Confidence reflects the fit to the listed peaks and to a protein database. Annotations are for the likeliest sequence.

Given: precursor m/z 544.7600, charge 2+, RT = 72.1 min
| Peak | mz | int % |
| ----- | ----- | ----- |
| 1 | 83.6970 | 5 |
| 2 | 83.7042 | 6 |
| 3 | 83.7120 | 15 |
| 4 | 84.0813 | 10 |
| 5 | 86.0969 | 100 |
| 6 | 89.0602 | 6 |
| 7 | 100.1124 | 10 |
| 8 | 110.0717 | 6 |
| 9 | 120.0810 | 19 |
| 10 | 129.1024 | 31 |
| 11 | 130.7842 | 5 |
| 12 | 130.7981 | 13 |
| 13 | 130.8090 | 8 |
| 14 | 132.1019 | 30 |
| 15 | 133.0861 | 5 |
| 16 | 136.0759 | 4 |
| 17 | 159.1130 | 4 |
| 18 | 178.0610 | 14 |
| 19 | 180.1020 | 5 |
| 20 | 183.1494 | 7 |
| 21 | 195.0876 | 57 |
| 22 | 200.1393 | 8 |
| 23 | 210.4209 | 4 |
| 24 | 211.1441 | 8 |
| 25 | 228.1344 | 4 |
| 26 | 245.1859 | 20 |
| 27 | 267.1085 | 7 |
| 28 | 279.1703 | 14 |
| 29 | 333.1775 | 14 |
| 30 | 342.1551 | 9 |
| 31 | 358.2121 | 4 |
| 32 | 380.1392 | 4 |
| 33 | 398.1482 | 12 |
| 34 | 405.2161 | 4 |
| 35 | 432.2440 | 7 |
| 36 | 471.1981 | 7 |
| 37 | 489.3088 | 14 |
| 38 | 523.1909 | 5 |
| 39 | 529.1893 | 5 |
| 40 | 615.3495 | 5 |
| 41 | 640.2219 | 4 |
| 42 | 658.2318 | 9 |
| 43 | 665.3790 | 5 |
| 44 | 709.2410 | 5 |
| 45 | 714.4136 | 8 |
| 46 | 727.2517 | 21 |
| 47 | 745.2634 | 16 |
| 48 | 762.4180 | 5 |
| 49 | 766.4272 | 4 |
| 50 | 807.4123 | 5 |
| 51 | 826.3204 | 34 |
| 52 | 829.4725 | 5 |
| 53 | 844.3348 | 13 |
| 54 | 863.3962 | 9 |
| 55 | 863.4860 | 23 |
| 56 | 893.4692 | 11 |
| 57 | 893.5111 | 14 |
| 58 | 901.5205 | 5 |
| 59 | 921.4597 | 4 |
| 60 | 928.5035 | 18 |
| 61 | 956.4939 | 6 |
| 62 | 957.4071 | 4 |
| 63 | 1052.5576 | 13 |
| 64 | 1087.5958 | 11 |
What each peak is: 132.1019 (y1 +I) | 245.1859 (y2 +L) | 267.1085 (b2 +EH) | 398.1482 (b3 +M) | 529.1893 (b4 +M) | 658.2318 (b5 +E) | 745.2634 (b6 +S) | 844.3348 (b7 +V) | 957.4071 (b8 +L) | 380.1392 (b3-H2O) | 640.2219 (b5-H2O) | 727.2517 (b6-H2O) | 826.3204 (b7-H2O) | 86.0969 (immonium L/I) | 110.0717 (immonium H)
Possible sequences:
1) EHMMESVLI: 0.99
PTMs: none | Chemical formula: C46H77N11O15S2 | Precursor mass error: +1.1 ppm | Matched intensity: 37% | Source protein: Trafficking protein particle complex subunit 12 (TRAPPC12, Q8WVT3) | Protein's organism: Homo sapiens | Observed mass: 1087.505 Da

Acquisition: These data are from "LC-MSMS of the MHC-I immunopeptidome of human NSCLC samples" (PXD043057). This sample is of Homo sapiens origin. Experimental condition: material: lung tumor tissue; clinical group: non-small cell lung carcinoma; extract: MHC class I immunoprecipitation (W6/32), eluted peptides. Protease: none. The measurements were made on orbitrap.